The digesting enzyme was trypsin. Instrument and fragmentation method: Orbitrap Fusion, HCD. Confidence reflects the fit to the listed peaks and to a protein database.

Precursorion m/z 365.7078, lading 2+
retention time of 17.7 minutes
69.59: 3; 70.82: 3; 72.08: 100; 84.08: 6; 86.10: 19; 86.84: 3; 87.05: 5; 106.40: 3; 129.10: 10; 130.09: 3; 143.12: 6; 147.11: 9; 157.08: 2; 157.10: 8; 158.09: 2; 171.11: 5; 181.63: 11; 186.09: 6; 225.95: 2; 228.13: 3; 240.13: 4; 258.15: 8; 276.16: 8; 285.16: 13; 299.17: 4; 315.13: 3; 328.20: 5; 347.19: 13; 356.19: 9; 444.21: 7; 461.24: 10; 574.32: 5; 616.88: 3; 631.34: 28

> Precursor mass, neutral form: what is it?
By the relation M = (m/z − 1.00728) × 2, M is 729.401 Da.

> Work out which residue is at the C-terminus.
K, lysine.

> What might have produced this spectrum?
* VGLNAEK, near certain

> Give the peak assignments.
72.08 → imm V
631.34 → y6+
86.10 → imm L/I
285.16 → int(GLN)
347.19 → y3+
129.10 → a2+
461.24 → y4+
356.19 → int(GLNA)
147.11 → y1+
258.15 → y2-H2O+
276.16 → y2+
157.10 → b2+
444.21 → y4-NH3+
186.09 → int(NA)
84.08 → imm K-NH3
143.12 → int(GL-CO)
87.05 → imm N
171.11 → int(GL)
574.32 → y5+
299.17 → int(LNA)
315.13 → int(NAE)
130.09 → y1-NH3+
228.13 → int(LN)
158.09 → int(NA-CO)

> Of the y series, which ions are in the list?
y1, y2, y3, y4, y5 and y6.

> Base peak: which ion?
The annotation at m/z 72.08 is imm V, which stands for the immonium ion of valine.

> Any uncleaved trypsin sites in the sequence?
It has none.

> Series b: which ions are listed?
b2.